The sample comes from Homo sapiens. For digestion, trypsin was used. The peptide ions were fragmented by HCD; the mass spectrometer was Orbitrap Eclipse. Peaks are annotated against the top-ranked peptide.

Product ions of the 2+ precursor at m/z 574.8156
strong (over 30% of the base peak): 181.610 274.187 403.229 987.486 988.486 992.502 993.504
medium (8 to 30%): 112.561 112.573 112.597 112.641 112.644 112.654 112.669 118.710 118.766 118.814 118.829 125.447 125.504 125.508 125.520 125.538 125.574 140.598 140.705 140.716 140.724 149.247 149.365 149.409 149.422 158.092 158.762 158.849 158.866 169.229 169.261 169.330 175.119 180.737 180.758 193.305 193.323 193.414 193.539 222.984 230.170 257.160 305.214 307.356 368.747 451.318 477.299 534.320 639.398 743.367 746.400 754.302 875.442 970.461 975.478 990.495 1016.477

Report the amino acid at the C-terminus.
Arginine [R].

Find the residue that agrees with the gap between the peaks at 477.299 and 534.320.
Observed 57.021, residue mass 57.021, matched to glycine (G).

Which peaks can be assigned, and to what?
* 175.12 = y1+ +R
* 274.19 = y2+ +V
* 403.23 = y3+ +E
* 743.37 = y7+
* 477.30 = b2+ +(tmtpro)-TA
* 534.32 = b3+ +G
* 746.40 = b5+ +PD
* 875.44 = b6+ +E
* 158.09 = y1-NH3+
* 257.16 = y2-NH3+
* 305.21 = intact tag

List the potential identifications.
{"(tmtpro)-TAGPDEVR": "99%"}

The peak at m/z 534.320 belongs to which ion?
The peak at m/z 534.320 belongs to b3+, i.e. the first 3 residues (TAG), charge 1+.

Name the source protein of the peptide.
Obg-like ATPase 1 (OLA1, Q9NTK5), residues 310 to 317.

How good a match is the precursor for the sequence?
The theoretical value, m/z 574.8152, yields a relative error of +0.7 ppm.